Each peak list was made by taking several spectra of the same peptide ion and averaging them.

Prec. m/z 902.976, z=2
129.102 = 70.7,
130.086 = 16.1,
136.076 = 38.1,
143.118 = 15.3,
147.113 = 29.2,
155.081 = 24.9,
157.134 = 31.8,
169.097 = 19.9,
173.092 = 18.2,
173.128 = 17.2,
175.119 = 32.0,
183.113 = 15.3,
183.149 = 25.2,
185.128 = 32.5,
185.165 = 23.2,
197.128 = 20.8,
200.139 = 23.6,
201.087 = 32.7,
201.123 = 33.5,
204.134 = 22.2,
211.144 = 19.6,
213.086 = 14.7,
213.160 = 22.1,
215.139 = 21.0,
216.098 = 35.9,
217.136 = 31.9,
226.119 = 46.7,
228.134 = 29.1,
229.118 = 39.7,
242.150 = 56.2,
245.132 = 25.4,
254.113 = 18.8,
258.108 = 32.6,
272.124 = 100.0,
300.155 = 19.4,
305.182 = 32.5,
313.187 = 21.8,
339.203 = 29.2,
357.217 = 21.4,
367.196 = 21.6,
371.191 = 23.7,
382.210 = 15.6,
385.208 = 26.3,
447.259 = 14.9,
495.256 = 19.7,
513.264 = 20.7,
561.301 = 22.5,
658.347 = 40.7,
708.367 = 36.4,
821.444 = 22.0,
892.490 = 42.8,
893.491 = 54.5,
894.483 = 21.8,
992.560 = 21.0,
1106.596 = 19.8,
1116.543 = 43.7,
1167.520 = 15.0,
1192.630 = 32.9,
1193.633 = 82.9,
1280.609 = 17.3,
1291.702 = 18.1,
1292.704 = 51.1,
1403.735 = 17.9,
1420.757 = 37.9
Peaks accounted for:
- 147.113: y1
- 204.134: y2
- 305.182: y3
- 447.259: y5
- 561.301: y6
- 893.491: y9
- 992.560: y10
- 1106.596: y11
- 1193.633: y12
- 1292.704: y13
- 1420.757: y14
- 201.087: b2
- 272.124: b3
- 385.208: b4
- 513.264: b5
- 129.102: y1-H2O
- 130.086: y1-NH3
- 1403.735: y14-NH3
- 254.113: b3-H2O
- 367.196: b4-H2O
- 495.256: b5-H2O
- 173.092: a2
- 357.217: a4
- 894.483: prec-NH3^2+
- 313.187: int AIQ
Best match: EAAIQVSNVAIF[Deamidated]NAATGK
Assignment confidence: 99%
Mods: deamidation on F12 | Chemical formula: C79H129N21O27 | Matched intensity: 43% | Bond coverage: 13 of 17 | Protein's organism: Escherichia coli | Residues the ladder does not order: E1-A2, A10-F12

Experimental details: Species of origin: Escherichia coli. The experiment used HCD for fragmentation.